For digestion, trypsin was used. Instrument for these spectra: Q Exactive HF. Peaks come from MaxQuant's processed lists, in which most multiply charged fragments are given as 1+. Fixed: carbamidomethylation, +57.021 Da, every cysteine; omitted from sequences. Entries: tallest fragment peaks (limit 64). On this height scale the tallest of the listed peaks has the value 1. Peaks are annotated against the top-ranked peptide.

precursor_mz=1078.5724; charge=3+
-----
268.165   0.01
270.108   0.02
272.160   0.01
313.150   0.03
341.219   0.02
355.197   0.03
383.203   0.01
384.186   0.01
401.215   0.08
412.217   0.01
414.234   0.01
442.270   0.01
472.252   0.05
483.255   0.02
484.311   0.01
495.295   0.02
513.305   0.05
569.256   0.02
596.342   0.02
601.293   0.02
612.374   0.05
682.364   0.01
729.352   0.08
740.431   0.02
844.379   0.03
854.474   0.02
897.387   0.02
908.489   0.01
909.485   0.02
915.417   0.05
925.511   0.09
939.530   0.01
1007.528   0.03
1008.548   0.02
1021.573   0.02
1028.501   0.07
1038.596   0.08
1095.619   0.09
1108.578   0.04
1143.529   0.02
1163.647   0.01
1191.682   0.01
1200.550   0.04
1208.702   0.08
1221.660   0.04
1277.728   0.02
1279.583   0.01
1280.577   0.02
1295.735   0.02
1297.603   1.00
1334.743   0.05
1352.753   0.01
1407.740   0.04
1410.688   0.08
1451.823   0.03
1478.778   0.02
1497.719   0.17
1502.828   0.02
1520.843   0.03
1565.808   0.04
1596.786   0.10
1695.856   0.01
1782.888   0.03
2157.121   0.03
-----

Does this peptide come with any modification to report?
No, none.

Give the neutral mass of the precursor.
3232.695 Da, from (m/z − 1.00728) × 3.

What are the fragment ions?
y3 = 401.215, y4 = 472.252, y5 = 601.293, y6 = 729.352, y7 = 844.379, y8 = 915.417, y9 = 1028.501, y10 = 1143.529, y11 = 1200.550, y12 = 1297.603, y13 = 1410.688, y14 = 1497.719, y15 = 1596.786, y16 = 1695.856, y17 = 1782.888, b3 = 341.219, b4 = 442.270, b5 = 513.305, b6 = 612.374, b7 = 740.431, b8 = 854.474, b9 = 925.511, b10 = 1038.596, b11 = 1095.619, b12 = 1208.702, b13 = 1295.735, b14 = 1352.753, b15 = 1451.823, y3-H2O = 383.203, y3-NH3 = 384.186, y12-H2O = 1279.583, y12-NH3 = 1280.577, b5-H2O = 495.295, b9-NH3 = 908.489, b10-NH3 = 1021.573, b12-NH3 = 1191.682, b13-H2O = 1277.728, b14-H2O = 1334.743, b16-H2O = 1520.843, internal LPG = 268.165, internal PGD = 270.108, internal TAV = 272.160, internal SLPG = 355.197, internal LQTA = 414.234, internal PGDIAD = 569.256

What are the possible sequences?
1) VLQTAVQNAIGLSGVSVVSLPGDIADQEAPER - firm, 99%

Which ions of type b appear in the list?
b3, b4, b5, b6, b7, b8, b9, b10, b11, b12, b13, b14 and b15.

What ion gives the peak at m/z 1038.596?
m/z 1038.596 corresponds to b10, i.e. the first 10 residues (VLQTAVQNAI), charge 1+.

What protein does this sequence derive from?
Pyruvate dehydrogenase (Ubiquinone) (poxB, A0ABY3YVT6), residues 141 to 172.

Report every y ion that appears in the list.
y3, y4, y5, y6, y7, y8, y9, y10, y11, y12, y13, y14, y15, y16 and y17.